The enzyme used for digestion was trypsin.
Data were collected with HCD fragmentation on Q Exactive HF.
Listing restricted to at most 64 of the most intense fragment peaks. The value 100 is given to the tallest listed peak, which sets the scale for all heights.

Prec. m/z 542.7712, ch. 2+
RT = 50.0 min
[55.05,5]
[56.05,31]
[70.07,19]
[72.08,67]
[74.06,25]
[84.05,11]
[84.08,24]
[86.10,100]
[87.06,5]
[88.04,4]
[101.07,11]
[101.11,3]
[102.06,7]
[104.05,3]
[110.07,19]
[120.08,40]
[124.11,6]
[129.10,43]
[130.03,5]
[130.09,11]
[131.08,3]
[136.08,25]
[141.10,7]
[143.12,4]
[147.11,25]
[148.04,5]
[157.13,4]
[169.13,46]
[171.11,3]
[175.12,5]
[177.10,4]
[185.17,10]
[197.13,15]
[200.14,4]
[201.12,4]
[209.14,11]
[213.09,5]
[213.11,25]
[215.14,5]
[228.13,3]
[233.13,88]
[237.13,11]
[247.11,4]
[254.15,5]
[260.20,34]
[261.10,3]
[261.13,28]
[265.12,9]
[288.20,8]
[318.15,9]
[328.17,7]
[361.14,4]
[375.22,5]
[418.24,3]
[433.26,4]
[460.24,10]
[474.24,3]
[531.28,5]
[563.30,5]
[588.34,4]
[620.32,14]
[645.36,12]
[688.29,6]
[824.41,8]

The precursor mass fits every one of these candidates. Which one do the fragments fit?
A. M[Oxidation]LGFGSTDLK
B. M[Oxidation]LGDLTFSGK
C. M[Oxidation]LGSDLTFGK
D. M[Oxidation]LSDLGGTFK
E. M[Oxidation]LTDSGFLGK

A (M[Oxidation]LGFGSTDLK). Counting the matched b and y ions gives 8 for A, 4 for B, 4 for C, 3 for D and 3 for E.

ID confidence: confident
Assignments:
- 74.06: imm. T
- 84.08: imm. K-NH3
- 86.10: imm. L/I
- 88.04: imm. D
- 101.11: imm. K
- 104.05: imm. M
- 120.08: imm. F
- 129.10: y1-H2O
- 130.09: y1-NH3
- 147.11: y1
- 197.13: b2-CH4SO
- 233.13: a2
- 254.15: b3-CH4SO
- 260.20: y2
- 261.13: b2
- 318.15: b3
- 361.14: int. GSTD
- 375.22: y3
- 563.30: y5
- 620.32: y6
- 824.41: y8